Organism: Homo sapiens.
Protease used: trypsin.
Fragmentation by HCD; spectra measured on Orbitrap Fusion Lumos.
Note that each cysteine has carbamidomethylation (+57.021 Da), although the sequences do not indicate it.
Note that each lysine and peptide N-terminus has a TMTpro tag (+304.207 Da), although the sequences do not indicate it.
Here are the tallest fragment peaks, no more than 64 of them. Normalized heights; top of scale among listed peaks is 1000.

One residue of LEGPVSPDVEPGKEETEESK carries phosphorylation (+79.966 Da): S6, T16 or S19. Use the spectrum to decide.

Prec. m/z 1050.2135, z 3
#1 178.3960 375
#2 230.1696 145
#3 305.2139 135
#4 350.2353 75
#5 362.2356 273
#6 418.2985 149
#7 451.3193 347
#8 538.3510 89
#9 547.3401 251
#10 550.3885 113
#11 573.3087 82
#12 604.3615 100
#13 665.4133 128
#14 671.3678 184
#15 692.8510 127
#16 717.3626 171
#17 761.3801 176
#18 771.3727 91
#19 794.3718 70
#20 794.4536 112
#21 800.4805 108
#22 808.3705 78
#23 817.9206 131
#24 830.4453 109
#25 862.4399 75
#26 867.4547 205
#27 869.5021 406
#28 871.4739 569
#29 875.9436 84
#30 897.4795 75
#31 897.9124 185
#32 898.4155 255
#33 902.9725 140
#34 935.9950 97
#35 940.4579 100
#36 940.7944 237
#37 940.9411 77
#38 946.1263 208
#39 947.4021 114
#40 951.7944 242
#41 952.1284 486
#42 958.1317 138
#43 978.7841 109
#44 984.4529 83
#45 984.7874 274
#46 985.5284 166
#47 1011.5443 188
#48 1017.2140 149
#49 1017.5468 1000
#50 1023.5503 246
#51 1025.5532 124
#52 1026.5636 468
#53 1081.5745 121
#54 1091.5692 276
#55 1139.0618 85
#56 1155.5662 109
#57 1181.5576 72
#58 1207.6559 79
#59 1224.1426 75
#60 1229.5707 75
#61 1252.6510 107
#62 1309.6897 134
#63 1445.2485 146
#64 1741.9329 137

On the basis of y10^2 at 871.4739, y12^2 at 985.5284 and y14^2 at 1091.5692, the site that fits is S6, not T16. With the modification on S6 there is a fit to y10^2 at 871.4739, y12^2 at 985.5284 and y14^2 at 1091.5692; with it on S19 there is not. Localized to S6: LEGPVS[+79.9663]PDVEPGKEETEESK.

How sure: 99%
Marked peaks:
| m/z | ion |
|---|---|
| 305.21 | whole tag |
| 418.30 | b1 |
| 451.32 | y1 |
| 538.35 | y2 |
| 547.34 | b2 |
| 604.36 | b3 |
| 800.48 | b5 |
| 869.50 | b6-H3PO4 |
| 871.47 | y10^2 |
| 897.48 | y5 |
| 936.00 | y11^2 |
| 985.53 | y12^2 |
| 1017.55 | parent-H3PO4^3 |
| 1081.57 | b8-H3PO4 |
| 1091.57 | y14^2 |
| 1155.57 | y7 |
| 1224.14 | y17-H3PO4^2 |
| 1252.65 | y18-H3PO4^2 |
| 1309.69 | b10-H3PO4 |
| 1741.93 | y10 |